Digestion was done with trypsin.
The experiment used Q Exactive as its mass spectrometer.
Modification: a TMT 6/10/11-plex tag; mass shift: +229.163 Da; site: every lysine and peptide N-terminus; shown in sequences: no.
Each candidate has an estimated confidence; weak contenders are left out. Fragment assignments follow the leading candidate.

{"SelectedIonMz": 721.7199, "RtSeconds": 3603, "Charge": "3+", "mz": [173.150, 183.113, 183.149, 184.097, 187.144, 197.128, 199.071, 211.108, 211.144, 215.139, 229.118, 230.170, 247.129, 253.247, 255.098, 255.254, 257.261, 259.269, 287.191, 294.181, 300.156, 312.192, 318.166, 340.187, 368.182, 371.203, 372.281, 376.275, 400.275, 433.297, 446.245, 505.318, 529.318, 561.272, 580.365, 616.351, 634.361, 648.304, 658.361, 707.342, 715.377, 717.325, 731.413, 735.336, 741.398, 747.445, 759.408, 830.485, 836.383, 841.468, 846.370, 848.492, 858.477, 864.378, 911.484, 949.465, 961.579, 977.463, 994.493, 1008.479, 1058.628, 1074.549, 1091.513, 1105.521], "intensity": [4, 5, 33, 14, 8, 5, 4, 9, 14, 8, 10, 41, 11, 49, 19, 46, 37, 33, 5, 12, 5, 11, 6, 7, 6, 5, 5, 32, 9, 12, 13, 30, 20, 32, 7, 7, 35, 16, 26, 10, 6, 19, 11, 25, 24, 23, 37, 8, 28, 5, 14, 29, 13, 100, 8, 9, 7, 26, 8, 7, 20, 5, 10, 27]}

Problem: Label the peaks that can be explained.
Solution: 376.275 [y1 +K] | 505.318 [y2 +E] | 634.361 [y3 +E] | 747.445 [y4 +L] | 848.492 [y5 +T] | 961.579 [y6 +L] | 1058.628 [y7 +P] | 446.245 [b2 +TD] | 561.272 [b3 +D] | 648.304 [b4 +S] | 735.336 [b5 +S] | 864.378 [b6 +E] | 977.463 [b7 +L] | 1105.521 [b8 +Q] | 616.351 [y3-H2O] | 830.485 [y5-H2O] | 717.325 [b5-H2O] | 846.370 [b6-H2O] | 707.342 [a5] | 836.383 [a6] | 949.465 [a7] | 183.149 [int PL-CO] | 187.144 [int LT-CO] | 197.128 [int LT-H2O] | 211.144 [int PL] | 215.139 [int LT] | 294.181 [int PLT-H2O] | 312.192 [int PLT] | 230.170 [tag ion]

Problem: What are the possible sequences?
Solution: TDDSSELQPLTLEEK
Certainty: confident
Not ruled out: nothing close

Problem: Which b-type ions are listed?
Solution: b2, b3, b4, b5, b6, b7 and b8.